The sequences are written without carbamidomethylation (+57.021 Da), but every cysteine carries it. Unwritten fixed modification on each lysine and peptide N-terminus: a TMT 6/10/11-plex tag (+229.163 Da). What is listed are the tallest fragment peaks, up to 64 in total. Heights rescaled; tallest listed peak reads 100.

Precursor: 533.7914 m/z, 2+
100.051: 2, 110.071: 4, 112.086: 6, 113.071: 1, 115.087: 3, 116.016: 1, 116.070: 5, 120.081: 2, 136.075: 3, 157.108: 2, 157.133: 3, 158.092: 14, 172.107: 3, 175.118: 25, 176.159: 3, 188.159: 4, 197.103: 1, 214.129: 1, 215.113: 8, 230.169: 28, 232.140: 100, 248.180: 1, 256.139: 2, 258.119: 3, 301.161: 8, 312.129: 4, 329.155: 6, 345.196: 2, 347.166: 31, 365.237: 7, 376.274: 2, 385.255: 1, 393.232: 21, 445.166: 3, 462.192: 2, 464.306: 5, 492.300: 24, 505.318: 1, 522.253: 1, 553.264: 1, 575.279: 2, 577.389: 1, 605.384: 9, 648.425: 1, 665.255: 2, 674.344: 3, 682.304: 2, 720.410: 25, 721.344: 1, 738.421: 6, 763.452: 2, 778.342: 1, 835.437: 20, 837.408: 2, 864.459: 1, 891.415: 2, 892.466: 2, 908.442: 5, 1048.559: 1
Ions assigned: 175.118 (y1) | 232.140 (y2) | 347.166 (y3) | 462.192 (y4) | 575.279 (y5) | 674.344 (y6) | 393.232 (b1) | 492.300 (b2) | 605.384 (b3) | 720.410 (b4) | 835.437 (b5) | 892.466 (b6) | 157.108 (y1-H2O) | 158.092 (y1-NH3) | 214.129 (y2-H2O) | 215.113 (y2-NH3) | 329.155 (y3-H2O) | 445.166 (y4-NH3) | 365.237 (a1) | 464.306 (a2) | 577.389 (a3) | 864.459 (a6) | 112.086 (immonium R-NH3) | 136.075 (immonium Y) | 230.169 (intact tag)
Likeliest peptide: YVIDN[Deamidated]GR
Probability: 99%
PTMs: deamidation on N5
Calculated monoisotopic mass: 1065.5658 Da
Mass error: +2.3 ppm
Explained intensity: 80%
Bond coverage: 6 of 6
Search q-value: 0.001
Measured neutral mass: 1065.568 Da
Order not shown by the fragments: none

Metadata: Sampled organism(s): Nematostella vectensis. Enzymatic digestion was performed using trypsin. The instrument used was Q Exactive.